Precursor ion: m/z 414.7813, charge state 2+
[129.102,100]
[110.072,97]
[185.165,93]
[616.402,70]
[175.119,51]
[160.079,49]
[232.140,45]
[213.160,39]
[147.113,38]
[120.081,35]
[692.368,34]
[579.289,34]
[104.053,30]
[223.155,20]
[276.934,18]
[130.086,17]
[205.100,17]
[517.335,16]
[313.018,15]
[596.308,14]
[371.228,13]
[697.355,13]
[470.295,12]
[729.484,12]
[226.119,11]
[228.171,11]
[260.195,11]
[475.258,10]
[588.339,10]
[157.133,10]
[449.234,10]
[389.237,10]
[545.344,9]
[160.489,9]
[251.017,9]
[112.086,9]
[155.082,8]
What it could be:
1) VIVKELK [near certain, 99%]
Mods: none
Formula: C39H73N9O10
Error: +0.0 ppm
Bonds covered: 6 of 6
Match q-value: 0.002
Species: Homo sapiens
Measured neutral mass: 827.548 Da
Labelled peaks: y1-H2O 129.102, y1-NH3 130.086, y1 147.113, a2 185.165, b2 213.160, y2 260.195, y3-H2O 371.228, y3 389.237, internal IVKE 470.295, y4 517.335, y5 616.402, y6 729.484

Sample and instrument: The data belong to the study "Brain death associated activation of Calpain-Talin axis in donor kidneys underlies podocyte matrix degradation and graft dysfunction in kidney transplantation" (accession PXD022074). Organism(s): Homo sapiens. Experimental condition: run type: fraction series; material: kidney cortex biopsy, pooled; fraction: gel slice 05. Proteins were proteolysed with trypsin. The spectra were recorded on Q Exactive HF.